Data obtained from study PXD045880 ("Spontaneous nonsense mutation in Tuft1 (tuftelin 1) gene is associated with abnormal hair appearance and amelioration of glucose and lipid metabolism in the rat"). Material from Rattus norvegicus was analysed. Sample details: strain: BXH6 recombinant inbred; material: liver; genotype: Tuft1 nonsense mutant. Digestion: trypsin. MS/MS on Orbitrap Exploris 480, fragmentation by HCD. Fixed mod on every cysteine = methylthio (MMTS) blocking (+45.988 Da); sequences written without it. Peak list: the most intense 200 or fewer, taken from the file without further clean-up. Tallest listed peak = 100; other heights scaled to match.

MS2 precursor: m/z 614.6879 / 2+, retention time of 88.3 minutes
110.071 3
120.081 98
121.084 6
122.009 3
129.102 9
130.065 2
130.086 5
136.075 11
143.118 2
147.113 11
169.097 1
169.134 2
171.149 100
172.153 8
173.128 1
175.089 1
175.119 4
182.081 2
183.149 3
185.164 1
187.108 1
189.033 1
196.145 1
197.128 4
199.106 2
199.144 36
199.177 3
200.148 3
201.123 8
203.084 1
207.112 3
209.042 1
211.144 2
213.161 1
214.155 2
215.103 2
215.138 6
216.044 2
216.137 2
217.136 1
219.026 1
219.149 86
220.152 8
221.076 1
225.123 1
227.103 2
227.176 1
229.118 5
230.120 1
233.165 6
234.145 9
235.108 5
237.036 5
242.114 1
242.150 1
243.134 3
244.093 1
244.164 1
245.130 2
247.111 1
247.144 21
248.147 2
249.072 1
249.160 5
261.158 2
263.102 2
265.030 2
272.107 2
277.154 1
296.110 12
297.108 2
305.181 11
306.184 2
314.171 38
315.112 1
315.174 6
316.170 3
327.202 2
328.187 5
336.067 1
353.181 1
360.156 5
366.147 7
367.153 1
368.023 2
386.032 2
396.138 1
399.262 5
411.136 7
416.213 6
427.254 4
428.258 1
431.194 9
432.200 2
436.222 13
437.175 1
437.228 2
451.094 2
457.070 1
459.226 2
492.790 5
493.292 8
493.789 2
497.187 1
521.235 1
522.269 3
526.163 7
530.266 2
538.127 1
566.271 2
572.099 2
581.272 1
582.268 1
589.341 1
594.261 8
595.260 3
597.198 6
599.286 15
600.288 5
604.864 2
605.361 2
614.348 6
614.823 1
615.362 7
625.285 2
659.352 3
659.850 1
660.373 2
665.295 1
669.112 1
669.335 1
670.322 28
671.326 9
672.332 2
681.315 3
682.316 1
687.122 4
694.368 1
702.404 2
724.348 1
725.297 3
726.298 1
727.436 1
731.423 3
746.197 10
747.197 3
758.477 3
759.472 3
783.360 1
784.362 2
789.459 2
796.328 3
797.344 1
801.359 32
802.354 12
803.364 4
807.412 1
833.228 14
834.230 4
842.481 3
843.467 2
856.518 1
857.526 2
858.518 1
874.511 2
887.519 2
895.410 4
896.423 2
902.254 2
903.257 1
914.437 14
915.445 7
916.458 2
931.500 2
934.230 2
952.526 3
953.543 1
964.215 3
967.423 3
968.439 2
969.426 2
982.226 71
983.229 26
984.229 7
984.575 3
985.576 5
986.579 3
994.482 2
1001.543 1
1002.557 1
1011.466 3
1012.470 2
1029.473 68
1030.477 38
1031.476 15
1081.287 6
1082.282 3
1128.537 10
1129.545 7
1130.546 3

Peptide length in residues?
Length: 10 residues.

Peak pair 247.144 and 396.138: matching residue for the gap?
Observed 148.994, residue mass 148.997, matched to cysteine (C) with methylthio (MMTS) blocking.

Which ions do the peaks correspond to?
immonium F (120.081) | immonium F isotope (121.084) | y1-18 (129.102) | y1-17 (130.086) | y1 (147.113) | a2 (219.149) | a2 isotope (220.152) | b2 (247.144) | b2 isotope (248.147) | y2 (296.110) | internal CAD (336.067) | internal CSC-18 (368.023) | internal CSC (386.032) | b3 (396.138) | y3 (411.136) | internal CADD (451.094) | internal CSCA (457.070) | y4 (526.163) | y5 (597.198) | y6 (746.197) | y6 isotope (747.197) | y7 (833.228) | y7 isotope (834.230) | y8-18 (964.215) | y8 (982.226) | y8 isotope (983.229) | y8 2nd isotope (984.229) | y9 (1081.287) | y9 isotope (1082.282)

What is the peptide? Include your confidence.
FVCSCADDCK
Estimated confidence: 0.99